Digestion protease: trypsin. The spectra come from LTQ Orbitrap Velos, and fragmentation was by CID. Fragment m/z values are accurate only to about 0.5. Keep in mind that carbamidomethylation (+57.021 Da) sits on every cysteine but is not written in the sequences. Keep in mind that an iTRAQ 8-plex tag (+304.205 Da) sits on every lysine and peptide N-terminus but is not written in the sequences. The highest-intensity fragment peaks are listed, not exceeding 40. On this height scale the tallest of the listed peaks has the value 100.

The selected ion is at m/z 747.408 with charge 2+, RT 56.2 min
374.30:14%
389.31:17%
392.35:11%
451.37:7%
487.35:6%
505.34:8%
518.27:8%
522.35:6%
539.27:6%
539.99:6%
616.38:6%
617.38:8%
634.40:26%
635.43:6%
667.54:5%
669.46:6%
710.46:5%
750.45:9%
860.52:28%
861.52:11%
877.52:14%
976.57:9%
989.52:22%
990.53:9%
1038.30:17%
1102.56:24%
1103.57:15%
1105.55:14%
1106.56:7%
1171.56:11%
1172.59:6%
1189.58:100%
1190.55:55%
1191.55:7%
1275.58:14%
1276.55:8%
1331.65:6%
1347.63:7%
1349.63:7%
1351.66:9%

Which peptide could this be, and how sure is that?
SLEDQVETLR
P(correct): 99%

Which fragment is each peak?
389.31 = y3, 518.27 = y4, 617.38 = y5, 860.52 = y7, 989.52 = y8, 1102.56 = y9, 392.35 = b1, 505.34 = b2, 634.40 = b3, 877.52 = b5, 976.57 = b6, 1105.55 = b7, 487.35 = b2-H2O, 616.38 = b3-H2O, 1189.58 = b8-NH3, 635.43 = b3 M+1, 861.52 = y7 M+1, 990.53 = y8 M+1, 1103.57 = y9 M+1, 1106.56 = b7 M+1, 1190.55 = b8-NH3 M+1

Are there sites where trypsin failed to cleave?
Missed cleavages: none.